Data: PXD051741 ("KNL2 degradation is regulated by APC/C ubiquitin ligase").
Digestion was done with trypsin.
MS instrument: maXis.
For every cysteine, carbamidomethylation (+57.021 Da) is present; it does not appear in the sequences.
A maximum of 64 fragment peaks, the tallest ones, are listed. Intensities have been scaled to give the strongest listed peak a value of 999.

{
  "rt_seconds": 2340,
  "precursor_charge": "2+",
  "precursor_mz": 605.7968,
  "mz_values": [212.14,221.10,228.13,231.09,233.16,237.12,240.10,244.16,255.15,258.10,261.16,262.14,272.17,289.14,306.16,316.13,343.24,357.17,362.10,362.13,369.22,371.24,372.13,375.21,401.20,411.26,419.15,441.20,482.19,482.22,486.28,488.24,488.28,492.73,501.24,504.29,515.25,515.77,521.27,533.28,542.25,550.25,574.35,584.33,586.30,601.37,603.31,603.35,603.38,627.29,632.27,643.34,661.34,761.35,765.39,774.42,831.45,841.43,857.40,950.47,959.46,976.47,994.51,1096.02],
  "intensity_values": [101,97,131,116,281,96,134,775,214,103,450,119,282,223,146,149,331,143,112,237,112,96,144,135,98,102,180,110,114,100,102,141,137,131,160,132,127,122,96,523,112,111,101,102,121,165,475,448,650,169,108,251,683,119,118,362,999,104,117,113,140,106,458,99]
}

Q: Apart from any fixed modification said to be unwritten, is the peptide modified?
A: No, none.

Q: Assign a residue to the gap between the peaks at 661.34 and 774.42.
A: Gap: 113.08 | Match: leucine or isoleucine (L/I) | Residue mass: 113.08

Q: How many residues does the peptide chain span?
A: It has 10 residues.

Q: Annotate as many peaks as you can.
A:
y2 +PR	272.17
y4 +NF	533.28
y5 +Q	661.34
y6 +L	774.42
y7 +G	831.45
y8 +Y	994.51
b5	550.25
y2-NH3	255.15
b3-H2O	362.13
b4-H2O	419.15

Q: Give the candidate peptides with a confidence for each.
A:
1. ESYGLQNFPR (0.99)

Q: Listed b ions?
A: b5.